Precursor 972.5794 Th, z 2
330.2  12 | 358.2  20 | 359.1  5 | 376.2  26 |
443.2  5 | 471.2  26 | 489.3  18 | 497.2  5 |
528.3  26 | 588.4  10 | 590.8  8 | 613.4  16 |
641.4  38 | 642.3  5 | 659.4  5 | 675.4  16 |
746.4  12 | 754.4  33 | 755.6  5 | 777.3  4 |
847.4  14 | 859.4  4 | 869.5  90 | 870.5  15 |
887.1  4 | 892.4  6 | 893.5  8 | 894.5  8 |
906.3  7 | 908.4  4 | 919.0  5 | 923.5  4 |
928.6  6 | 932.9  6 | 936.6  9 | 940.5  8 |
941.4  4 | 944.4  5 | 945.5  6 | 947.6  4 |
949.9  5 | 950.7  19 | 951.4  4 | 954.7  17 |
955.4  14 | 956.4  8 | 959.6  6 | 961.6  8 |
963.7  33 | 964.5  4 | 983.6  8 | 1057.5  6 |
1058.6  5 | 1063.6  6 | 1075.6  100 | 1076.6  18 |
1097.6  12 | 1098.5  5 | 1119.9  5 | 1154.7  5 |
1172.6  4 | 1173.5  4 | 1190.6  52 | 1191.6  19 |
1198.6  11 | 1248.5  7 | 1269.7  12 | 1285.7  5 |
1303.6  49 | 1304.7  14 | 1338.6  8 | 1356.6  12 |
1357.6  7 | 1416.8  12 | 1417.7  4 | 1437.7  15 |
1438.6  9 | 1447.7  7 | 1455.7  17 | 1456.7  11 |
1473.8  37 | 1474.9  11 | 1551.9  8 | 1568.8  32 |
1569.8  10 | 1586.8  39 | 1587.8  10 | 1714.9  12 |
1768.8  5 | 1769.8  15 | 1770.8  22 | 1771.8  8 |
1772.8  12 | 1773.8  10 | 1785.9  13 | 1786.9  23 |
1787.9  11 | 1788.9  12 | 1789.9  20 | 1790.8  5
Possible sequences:
* [TMT6plex]-QLGIIDNNTASVLK[TMT6plex] (0.99)
PTMs: a TMT 6/10/11-plex tag on the N-terminus and a TMT 6/10/11-plex tag on K14
Calculated mass: 1943.1457 Da
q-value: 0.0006
Observed mass: 1943.144 Da
Order not fixed by the main ion series: none
Interpreted peaks: a1 (330.2), b1 (358.2), b1 13C (359.1), y1 (376.2), a2 (443.2), b2 (471.2), y2 (489.3), b3 (528.3), y3 (588.4), a4 (613.4), b4 (641.4), b4 13C (642.3), y4 (675.4), y5 (746.4), b5 (754.4), b5 13C (755.6), y6 (847.4), b6 (869.5), b6 13C (870.5), y7-NH3 (944.4), y7 (961.6), precursor-H2O 2+ (963.7), b7 (983.6), y8-H2O (1057.5), y8 (1075.6), y8 13C (1076.6), b8 (1097.6), b8 13C (1098.5), y9-H2O (1172.6), y9-NH3 (1173.5), y9 (1190.6), y9 13C (1191.6), b9 (1198.6), b10 (1269.7), y10-H2O (1285.7), y10 (1303.6), y10 13C (1304.7), b11-H2O (1338.6), b11 (1356.6), b11 13C (1357.6), y11 (1416.8), y11 13C (1417.7), b12-H2O (1437.7), b12-H2O 13C (1438.6), b12 (1455.7), b12 13C (1456.7), y12 (1473.8), y12 13C (1474.9), b13-NH3 (1551.9), b13 (1568.8), y13 (1586.8), y13 13C (1587.8)

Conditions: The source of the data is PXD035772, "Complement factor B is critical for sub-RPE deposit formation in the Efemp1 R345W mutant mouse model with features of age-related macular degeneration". Sample species: Mus musculus. The sample was digested using trypsin. Note that the data were acquired on Orbitrap Fusion Lumos with CID fragmentation. Fragments were measured at unit resolution, so match them within 0.5 m/z.